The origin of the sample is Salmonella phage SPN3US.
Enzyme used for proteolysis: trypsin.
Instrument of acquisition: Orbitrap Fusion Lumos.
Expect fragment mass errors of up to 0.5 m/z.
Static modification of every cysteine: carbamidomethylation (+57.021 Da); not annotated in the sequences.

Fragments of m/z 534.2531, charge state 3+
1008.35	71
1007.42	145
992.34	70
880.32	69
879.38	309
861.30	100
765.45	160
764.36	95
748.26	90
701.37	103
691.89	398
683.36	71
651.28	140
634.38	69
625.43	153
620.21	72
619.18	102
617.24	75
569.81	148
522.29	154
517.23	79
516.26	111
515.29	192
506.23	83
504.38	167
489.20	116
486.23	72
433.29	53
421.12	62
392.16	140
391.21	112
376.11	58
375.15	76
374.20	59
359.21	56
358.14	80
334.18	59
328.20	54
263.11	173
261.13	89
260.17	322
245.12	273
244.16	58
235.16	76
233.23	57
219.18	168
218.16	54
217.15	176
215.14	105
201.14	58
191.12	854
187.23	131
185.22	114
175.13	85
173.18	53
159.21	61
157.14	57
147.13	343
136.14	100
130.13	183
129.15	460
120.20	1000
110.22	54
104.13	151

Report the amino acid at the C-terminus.
Lysine, i.e. K.

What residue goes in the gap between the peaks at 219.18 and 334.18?
A difference of 115.00 is observed; it matches aspartate (D), residue mass 115.03.

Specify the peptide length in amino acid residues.
Peptide length = 13 residues.

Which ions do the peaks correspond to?
y_1 147.13
y_2 260.17
y_3 391.21
y_4 522.29
y_5 651.28
y_6 764.36
y_7 879.38
y_8 1007.42
y_8^2 504.38
y_9^2 569.81
y_11^2 691.89
y_12^2 765.45
b_2 219.18
b_3 334.18
y_1-H2O 129.15
y_10-H2O^2 625.43
b_2-H2O 201.14
a_2 191.12
imm. M 104.13
imm. F 120.20
y_7 13C 880.32
y_8 13C 1008.35

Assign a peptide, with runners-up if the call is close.
  AFDEMKDIEMMIK: 99%

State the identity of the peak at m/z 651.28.
Ion: y_5. m/z: 651.28. Corresponds to the last 5 residues (EMMIK), charge 1+.

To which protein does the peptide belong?
Uncharacterized protein (SPN3US_0213, G5DEV6), residues 102 to 114.

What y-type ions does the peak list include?
y1, y2, y3, y4, y5, y6, y7, y8, y9, y11 and y12.